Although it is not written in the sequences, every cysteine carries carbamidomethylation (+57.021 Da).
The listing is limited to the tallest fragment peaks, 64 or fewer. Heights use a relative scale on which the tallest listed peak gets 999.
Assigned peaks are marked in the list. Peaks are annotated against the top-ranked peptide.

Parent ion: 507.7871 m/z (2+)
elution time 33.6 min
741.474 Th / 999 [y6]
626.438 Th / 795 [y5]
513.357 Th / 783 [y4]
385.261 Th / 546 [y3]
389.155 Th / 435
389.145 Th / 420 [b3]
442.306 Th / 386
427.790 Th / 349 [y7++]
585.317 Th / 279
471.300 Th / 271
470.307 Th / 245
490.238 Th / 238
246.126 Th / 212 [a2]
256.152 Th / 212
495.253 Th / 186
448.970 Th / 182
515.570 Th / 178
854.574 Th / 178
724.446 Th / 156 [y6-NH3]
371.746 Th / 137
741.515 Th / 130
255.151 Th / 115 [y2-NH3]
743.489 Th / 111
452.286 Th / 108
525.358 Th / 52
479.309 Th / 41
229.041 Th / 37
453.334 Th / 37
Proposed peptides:
* CIDLKLPR	strong
Elemental formula: C44H79N13O12S
Error: -9.4 ppm
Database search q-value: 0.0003

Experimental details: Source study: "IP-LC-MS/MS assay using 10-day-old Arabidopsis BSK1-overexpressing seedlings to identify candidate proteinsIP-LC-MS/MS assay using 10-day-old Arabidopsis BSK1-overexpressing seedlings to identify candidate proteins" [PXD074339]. The sample analysed here came from Arabidopsis thaliana. Sample details: material: seedlings; time: 10 days; extract: anti-GFP immunoprecipitation. The protease here was trypsin. MS/MS on timsTOF Pro, fragmentation by CID.